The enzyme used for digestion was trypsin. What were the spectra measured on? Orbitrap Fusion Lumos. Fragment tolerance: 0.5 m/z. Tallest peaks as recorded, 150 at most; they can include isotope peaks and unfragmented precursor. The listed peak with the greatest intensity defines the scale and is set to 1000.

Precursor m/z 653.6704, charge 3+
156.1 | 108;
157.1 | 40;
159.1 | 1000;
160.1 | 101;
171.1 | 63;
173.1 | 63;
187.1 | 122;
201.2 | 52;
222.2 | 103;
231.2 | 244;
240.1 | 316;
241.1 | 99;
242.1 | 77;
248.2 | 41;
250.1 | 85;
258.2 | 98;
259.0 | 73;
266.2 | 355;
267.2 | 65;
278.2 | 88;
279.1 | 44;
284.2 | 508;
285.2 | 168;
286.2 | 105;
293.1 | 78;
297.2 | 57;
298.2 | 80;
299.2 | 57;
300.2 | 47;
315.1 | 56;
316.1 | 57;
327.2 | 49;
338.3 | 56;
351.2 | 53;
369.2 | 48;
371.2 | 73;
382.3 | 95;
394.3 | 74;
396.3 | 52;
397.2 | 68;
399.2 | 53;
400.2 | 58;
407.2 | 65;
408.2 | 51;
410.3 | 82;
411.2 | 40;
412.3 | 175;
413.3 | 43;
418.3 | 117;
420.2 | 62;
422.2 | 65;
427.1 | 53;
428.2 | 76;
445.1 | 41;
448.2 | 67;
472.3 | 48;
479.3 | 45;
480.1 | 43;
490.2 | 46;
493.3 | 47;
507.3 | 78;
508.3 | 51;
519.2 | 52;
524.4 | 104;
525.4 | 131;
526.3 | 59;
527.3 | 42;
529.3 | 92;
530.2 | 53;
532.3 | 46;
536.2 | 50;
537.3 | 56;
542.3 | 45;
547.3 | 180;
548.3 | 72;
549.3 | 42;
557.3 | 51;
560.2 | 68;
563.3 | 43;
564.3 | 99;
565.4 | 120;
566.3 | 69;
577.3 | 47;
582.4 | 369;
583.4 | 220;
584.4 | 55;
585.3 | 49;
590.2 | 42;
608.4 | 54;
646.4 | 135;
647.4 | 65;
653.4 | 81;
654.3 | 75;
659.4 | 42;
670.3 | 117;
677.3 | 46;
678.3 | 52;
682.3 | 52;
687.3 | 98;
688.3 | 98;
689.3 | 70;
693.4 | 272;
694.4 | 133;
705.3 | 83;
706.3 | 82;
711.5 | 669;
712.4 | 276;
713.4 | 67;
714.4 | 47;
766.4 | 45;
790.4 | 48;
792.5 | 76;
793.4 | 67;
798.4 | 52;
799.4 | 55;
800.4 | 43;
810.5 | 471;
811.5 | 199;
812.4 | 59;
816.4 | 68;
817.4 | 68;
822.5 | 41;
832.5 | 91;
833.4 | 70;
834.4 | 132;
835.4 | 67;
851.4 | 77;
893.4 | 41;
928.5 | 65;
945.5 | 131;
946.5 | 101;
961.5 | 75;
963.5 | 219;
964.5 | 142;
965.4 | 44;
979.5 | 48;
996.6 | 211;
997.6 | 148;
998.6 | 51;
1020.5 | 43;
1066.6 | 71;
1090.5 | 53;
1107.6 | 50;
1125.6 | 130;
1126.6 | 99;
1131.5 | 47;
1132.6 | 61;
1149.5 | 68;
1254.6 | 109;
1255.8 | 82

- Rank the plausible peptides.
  {"EKGLNYEEWVEGLKHK": "99%"}

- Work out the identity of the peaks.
  159.1 → immonium W
711.5 → y6
284.2 → y2
810.5 → y7
582.4 → y5
266.2 → y2-H2O
240.1 → b2-H2O
712.4 → y6 13C
693.4 → y6-H2O
963.5 → b8
996.6 → y8
811.5 → y7 13C
412.3 → y3
997.6 → y8 13C
964.5 → b8 13C
694.4 → y6-H2O 13C
834.4 → b7
945.5 → b8-H2O
525.4 → y4
1125.6 → y9
565.4 → y5-NH3
1254.6 → y10
524.4 → b5-H2O
946.5 → b8-H2O 13C
564.3 → y5-H2O
1126.6 → y9 13C
258.2 → b2
687.3 → b6-H2O
705.3 → b6
1255.8 → y10 13C
410.3 → b4-H2O
298.2 → b3-NH3
851.4 → y14^2
428.2 → b4
792.5 → y7-H2O
394.3 → y3-H2O
1149.5 → b9
817.4 → b7-NH3
816.4 → b7-H2O
835.4 → b7 13C
526.3 → y4 13C
297.2 → b3-H2O
315.1 → b3
542.3 → b5
413.3 → y3 13C